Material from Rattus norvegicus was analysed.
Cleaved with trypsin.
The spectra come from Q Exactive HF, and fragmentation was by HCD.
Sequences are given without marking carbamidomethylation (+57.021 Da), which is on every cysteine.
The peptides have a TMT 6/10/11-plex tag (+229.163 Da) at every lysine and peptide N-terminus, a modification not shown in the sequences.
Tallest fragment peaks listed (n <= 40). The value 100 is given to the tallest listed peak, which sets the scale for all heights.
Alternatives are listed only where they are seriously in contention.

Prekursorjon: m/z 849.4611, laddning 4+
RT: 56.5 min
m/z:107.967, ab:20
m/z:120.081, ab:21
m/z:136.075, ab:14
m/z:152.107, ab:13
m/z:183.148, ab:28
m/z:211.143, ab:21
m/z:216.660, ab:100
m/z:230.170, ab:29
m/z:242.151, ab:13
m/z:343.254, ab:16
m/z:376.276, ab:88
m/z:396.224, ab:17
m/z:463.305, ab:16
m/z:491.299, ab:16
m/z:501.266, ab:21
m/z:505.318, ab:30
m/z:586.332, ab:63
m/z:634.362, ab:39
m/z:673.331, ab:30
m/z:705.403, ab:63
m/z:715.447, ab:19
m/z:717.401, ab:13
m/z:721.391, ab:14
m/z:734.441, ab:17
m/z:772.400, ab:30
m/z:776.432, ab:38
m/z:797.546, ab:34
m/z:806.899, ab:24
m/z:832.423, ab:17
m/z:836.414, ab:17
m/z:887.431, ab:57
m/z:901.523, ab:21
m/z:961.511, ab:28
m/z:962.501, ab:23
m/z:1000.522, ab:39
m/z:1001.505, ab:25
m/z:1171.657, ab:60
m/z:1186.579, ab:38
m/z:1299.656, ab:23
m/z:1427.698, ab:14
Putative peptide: N(+0.98)GDGVVDIGELQQGLQSLGIPLGQAAEEK (probable)
Elemental formula: C141[13C]8H246N36[15N]2O51
Monoisotopic mass: 3393.8033 Da
Precursor mass error: +3.5 ppm
Backbone bonds with an ion: 14 of 28
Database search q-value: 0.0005
Observed mass: 3393.815 Da
Stretches of unproven order: N1-V5, G9-E10, Q13-I20, P21-L22, G23-Q24
Ions assigned: 376.276 is y1+, 705.403 is y4+, 586.332 is y9++, 1171.657 is y9+, 887.431 is b7+, 634.362 is y3+, 1000.522 is b8+, 776.432 is y5+, 1186.579 is b10+, 505.318 is y2+, 772.400 is b6+, 673.331 is b5+, 230.170 is whole tag, 183.148 is internal IP-CO, 961.511 is y7+, 1299.656 is b11+, 211.143 is internal IP, 396.224 is internal PLGQ, 1427.698 is b12+, 242.151 is internal LQ